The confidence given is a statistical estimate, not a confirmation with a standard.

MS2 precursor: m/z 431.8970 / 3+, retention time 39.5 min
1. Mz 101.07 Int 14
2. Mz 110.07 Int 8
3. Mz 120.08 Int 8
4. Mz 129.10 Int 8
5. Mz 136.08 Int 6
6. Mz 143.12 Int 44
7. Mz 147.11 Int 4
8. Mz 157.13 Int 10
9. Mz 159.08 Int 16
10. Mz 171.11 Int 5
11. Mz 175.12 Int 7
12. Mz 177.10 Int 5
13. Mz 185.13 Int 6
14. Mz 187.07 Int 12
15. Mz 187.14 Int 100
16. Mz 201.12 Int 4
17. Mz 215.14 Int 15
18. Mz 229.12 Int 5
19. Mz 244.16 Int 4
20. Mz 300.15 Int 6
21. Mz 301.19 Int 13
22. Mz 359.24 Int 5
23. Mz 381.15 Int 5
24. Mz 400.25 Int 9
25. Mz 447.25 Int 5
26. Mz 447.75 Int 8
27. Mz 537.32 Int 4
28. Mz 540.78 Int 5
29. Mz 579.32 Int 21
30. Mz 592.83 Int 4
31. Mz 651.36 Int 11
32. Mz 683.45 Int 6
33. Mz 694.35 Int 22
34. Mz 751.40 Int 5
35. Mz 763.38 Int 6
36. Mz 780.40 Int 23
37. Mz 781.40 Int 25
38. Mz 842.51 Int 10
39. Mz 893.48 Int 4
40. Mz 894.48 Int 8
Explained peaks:
y1	147.11
y2	244.16
y3	301.19
y4	400.25
y5	537.32
y6	651.36
y7	780.40
y8	893.48
y8(2+)	447.25
b2	215.14
y1-H2O	129.10
y7-NH3	763.38
a2	187.14
internal AI-CO	157.13
internal DA-CO	159.08
internal AI	185.13
internal DA	187.07
internal LD-CO	201.12
internal LD	229.12
internal LDA	300.15
internal ENH	381.15
H immonium	110.07
Assignment: TLDAIENHVGPK, near certain
Mods: none
Chemical formula: C56H92N16O19
Calculated monoisotopic mass: 1292.6725 Da
Intensity explained: 57%
Cleavages seen: 9 of 11
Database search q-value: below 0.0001
Residues the ladder does not order: T1-L2, D3-A4

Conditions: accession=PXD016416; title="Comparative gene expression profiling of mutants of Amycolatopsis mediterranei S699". The sample analysed here came from Amycolatopsis mediterranei S699. Sample conditions: material: cells. Digest: trypsin. The experiment used Q Exactive as its mass spectrometer.